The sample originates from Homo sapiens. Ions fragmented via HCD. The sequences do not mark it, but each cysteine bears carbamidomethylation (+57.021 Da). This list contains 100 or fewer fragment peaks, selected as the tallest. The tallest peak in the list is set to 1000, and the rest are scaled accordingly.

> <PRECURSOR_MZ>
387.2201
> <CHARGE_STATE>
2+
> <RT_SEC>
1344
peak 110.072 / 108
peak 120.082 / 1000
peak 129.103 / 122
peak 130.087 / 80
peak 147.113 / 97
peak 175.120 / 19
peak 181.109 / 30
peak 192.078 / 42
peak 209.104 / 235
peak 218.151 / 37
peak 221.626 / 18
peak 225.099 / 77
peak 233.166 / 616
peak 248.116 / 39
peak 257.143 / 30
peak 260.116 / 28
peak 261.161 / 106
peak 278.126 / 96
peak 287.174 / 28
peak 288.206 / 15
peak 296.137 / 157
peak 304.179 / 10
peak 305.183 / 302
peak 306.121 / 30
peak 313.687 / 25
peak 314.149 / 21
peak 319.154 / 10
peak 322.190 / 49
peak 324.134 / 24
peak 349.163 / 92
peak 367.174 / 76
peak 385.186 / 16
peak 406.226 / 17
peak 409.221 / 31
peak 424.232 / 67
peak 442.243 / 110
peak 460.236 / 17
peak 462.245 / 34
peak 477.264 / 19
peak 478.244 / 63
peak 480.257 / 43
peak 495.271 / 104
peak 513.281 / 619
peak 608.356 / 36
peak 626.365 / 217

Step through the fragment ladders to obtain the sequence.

Precursor: m/z 387.2201; charge: 2+; neutral mass: 772.426 Da.

We read the y series from the C-terminus, starting from water plus a proton (19.018):
y1 147.113: +128.095 = K
y2 218.151: +71.038 = A
y3 305.183: +87.032 = S
y4 442.243: +137.060 = H
y5 513.281: +71.038 = A
y6 626.365: +113.084 = L/I
The gap from the last y ion to the whole peptide (MH+) is 147.07, which corresponds to F

For the matched peptide, FLAHSAK, the calculated mass is 772.423 Da. Caveat: nothing in these steps tells L from I.

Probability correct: 0.99
Labelled peaks: 110.072 = imm(H) | 120.082 = imm(F) | 129.103 = y1-H2O | 130.087 = y1-NH3 | 147.113 = y1 | 181.109 = int AH-CO | 209.104 = int AH | 218.151 = y2 | 221.626 = y4 2+ | 225.099 = int HS | 233.166 = a2 | 257.143 = y5 2+ | 261.161 = b2 | 278.126 = int AHS-H2O | 287.174 = y3-H2O | 296.137 = int AHS | 305.183 = y3 | 313.687 = y6 2+ | 322.190 = int LAH | 367.174 = int AHSA | 409.221 = int LAHS | 424.232 = y4-H2O | 442.243 = y4 | 495.271 = y5-H2O | 513.281 = y5 | 608.356 = y6-H2O | 626.365 = y6